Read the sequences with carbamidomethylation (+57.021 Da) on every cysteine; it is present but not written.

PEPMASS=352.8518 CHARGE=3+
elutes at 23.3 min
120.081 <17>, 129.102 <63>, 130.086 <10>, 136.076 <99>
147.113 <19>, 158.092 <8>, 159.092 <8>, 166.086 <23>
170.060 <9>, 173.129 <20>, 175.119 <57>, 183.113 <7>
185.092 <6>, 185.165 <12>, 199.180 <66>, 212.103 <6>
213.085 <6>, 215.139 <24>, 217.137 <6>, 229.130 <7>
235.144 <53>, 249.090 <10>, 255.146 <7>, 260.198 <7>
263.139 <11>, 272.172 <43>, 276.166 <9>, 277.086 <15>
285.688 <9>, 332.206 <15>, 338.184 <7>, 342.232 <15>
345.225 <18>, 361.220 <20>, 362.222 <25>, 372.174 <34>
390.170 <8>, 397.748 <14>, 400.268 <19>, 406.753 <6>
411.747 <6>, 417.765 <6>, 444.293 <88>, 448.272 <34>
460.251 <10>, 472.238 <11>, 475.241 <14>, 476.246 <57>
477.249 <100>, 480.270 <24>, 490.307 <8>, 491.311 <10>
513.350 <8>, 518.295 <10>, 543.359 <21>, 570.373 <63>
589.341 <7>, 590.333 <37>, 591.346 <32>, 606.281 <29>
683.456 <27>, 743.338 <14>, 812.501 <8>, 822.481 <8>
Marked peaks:
136.076	Y immonium
175.119	y(1)
372.174	y(5)++
606.281	y(4)
173.129	a(2)
743.338	y(5)
475.241	y(3)
158.092	y(1)-NH3
338.184	int SLH
183.113	b(2)-H2O
ID: ISLHMYHR (0.99)
Elemental formula: C47H73N15O11S
Calculated monoisotopic mass: 1055.5335 Da
Error: +0.1 ppm
Matched intensity: 20%
Cleavages seen: 4 of 7
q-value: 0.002
Precursor neutral mass: 1055.534 Da
Order taken from the database: I1-L3, Y6-H7

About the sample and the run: The sample: organism: Metallosphaera javensis and Candidatus Micrarchaeota ARM-1; material: whole cells; treatment: co-culture with symbiont ARM-1. Digestion was done with trypsin. Which instrument and fragmentation? Orbitrap Exploris 480 and HCD.